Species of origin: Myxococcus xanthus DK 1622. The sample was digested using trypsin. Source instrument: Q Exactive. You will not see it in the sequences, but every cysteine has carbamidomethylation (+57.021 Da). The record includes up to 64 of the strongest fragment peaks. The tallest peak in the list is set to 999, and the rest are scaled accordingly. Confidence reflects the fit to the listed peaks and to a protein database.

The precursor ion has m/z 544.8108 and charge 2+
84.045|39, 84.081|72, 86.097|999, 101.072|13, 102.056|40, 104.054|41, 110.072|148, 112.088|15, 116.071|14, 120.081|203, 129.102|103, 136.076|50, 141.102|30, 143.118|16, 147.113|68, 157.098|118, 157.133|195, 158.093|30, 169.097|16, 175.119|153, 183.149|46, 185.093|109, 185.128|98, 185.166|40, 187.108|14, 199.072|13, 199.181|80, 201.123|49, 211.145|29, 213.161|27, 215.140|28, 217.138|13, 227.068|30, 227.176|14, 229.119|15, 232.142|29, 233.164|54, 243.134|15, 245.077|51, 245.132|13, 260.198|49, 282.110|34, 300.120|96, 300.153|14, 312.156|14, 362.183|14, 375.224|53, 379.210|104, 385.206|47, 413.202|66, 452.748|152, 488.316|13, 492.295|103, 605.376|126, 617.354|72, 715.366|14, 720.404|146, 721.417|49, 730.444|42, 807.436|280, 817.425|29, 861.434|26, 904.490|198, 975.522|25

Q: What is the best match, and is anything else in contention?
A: IAPSDLIFGR
Certainty: 99%

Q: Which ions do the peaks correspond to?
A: 86.097 (Imm-L/I), 112.088 (Imm-R-NH3), 120.081 (Imm-F), 141.102 (internal AP-CO), 157.098 (internal PS-CO), 157.133 (a2), 158.093 (y1-NH3), 169.097 (internal AP), 175.119 (y1), 185.093 (internal PS), 185.128 (b2), 199.181 (internal LI-CO), 201.123 (internal DL-CO), 227.176 (internal LI), 229.119 (internal DL), 232.142 (y2), 282.110 (internal PSD-H2O), 300.120 (internal PSD), 362.183 (y3-NH3), 379.210 (y3), 413.202 (internal PSDL), 452.748 (y8^2), 492.295 (y4), 605.376 (y5), 720.404 (y6), 807.436 (y7), 904.490 (y8), 975.522 (y9)